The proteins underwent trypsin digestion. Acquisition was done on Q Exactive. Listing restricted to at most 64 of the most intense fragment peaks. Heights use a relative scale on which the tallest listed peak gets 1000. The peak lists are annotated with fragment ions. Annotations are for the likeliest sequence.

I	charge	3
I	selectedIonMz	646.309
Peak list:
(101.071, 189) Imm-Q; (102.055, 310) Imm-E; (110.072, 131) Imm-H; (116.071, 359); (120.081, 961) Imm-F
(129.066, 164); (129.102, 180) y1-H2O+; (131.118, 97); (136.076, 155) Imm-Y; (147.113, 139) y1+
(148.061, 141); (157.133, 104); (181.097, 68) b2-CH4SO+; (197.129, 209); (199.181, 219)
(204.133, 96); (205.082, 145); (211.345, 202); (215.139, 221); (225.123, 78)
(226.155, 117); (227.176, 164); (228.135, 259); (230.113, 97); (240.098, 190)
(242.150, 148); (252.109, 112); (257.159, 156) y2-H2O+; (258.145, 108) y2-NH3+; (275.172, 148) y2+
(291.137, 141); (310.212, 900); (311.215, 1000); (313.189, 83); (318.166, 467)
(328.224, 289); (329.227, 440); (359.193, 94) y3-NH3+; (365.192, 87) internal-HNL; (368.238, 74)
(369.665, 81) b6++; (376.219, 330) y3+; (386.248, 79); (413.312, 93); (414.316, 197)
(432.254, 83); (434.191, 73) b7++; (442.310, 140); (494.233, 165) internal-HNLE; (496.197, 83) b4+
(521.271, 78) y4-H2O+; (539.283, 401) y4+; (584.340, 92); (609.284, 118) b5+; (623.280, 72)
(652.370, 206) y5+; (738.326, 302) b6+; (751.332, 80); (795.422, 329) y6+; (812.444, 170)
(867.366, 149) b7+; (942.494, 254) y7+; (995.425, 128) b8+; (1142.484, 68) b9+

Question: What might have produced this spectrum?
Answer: M[Oxidation]PHNLEEQFE[Methyl]IYTQK
Confidence: 0.85
Lower-ranked matches: anything else, 0.15

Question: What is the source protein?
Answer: Pyruvate dehydrogenase E1 component subunit alpha (pdhA, P21881), residues 354 to 368.

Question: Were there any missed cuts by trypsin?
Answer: Count: 0.

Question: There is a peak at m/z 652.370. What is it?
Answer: m/z 652.370 is y5+: the last 5 residues (IYTQK), charge 1+.

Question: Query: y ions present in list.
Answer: y1, y2, y3, y4, y5, y6 and y7.